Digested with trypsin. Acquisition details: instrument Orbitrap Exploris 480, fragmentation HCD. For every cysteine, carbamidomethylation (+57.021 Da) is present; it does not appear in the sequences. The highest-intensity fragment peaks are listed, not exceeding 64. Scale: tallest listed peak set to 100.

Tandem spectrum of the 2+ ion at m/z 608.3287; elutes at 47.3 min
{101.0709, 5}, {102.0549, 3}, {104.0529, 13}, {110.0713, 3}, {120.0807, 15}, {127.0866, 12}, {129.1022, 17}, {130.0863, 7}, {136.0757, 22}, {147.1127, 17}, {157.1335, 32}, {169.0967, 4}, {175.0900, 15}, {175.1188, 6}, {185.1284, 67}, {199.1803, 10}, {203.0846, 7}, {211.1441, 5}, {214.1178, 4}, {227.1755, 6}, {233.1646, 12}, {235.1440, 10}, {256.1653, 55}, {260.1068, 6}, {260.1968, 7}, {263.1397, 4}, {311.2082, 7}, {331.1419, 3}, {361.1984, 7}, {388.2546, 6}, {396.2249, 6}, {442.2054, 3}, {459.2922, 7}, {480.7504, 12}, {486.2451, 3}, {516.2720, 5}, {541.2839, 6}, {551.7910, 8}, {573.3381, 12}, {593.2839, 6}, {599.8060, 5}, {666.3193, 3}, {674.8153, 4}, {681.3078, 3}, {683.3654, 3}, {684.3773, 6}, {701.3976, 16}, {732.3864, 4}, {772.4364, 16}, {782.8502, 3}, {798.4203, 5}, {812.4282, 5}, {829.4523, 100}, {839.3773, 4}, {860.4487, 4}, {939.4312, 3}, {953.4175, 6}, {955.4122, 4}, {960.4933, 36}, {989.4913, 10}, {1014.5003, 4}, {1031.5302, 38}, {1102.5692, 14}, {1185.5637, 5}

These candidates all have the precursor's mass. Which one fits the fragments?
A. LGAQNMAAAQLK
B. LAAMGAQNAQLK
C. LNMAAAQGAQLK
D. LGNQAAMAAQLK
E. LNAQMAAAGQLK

LAAMGAQNAQLK, candidate B. How many b and y ions does each candidate match? 6 for A, 16 for B, 6 for C, 6 for D and 5 for E.

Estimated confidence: 0.99
Fragment assignments: 147.1127 -> y_1 | 260.1968 -> y_2 | 388.2546 -> y_3 | 459.2922 -> y_4 | 573.3381 -> y_5 | 701.3976 -> y_6 | 772.4364 -> y_7 | 829.4523 -> y_8 | 960.4933 -> y_9 | 480.7504 -> y_9²⁺ | 1031.5302 -> y_10 | 516.2720 -> y_10²⁺ | 1102.5692 -> y_11 | 551.7910 -> y_11²⁺ | 185.1284 -> b_2 | 256.1653 -> b_3 | 129.1022 -> y_1-H2O | 130.0863 -> y_1-NH3 | 812.4282 -> y_8-NH3 | 1014.5003 -> y_10-NH3 | 939.4312 -> b_10-NH3 | 157.1335 -> a_2 | 175.0900 -> int(AM-CO) | 203.0846 -> int(AM) | 260.1068 -> int(AMG) | 331.1419 -> int(AAMG) | 442.2054 -> int(QNAQ) | 101.0709 -> imm(Q) | 104.0529 -> imm(M)